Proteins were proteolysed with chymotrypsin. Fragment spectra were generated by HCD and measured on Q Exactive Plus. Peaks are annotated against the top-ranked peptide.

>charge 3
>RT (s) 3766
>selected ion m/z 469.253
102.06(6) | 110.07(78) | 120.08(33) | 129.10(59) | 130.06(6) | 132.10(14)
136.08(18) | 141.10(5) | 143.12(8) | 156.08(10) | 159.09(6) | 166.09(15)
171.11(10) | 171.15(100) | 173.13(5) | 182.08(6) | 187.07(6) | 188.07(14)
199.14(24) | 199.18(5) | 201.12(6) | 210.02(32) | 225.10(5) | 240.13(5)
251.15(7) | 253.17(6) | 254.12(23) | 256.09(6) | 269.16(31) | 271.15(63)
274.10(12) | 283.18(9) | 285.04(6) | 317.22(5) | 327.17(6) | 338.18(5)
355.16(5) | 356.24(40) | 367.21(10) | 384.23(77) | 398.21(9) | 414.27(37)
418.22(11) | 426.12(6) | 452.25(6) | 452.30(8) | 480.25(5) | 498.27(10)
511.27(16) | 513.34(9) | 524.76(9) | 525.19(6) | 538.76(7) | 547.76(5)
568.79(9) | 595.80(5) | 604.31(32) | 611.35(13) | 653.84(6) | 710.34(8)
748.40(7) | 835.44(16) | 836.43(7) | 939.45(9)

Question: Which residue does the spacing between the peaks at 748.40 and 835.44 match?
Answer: The separation is 87.04, consistent with serine (S) at residue mass 87.03.

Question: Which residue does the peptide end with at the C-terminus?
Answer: L/I, that is, leucine or isoleucine.

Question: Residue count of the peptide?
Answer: Residue count: 13.

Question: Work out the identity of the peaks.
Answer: [(132.10, "y1 +L"), (269.16, "y2 +H"), (498.27, "y4 +TQ"), (611.35, "y5 +I"), (748.40, "y6 +H"), (835.44, "y7 +S"), (418.22, "y7(2+)"), (511.27, "y9(2+) +SV"), (568.79, "y10(2+) +D"), (604.31, "y11(2+) +A"), (653.84, "y12(2+) +V"), (199.14, "b2 +VV"), (251.15, "y2-18"), (480.25, "y4-18"), (595.80, "y11-17(2+)"), (171.15, "a2"), (256.09, "int(ADS-18)"), (274.10, "int(ADS)"), (338.18, "int(SHI)"), (110.07, "H immonium")]

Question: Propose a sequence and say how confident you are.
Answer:
#1 VVADSVSHITQHL (confidence 0.99)

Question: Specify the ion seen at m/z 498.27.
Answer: The ion at m/z 498.27 is y4, corresponding to the last 4 residues (TQHL), charge 1+.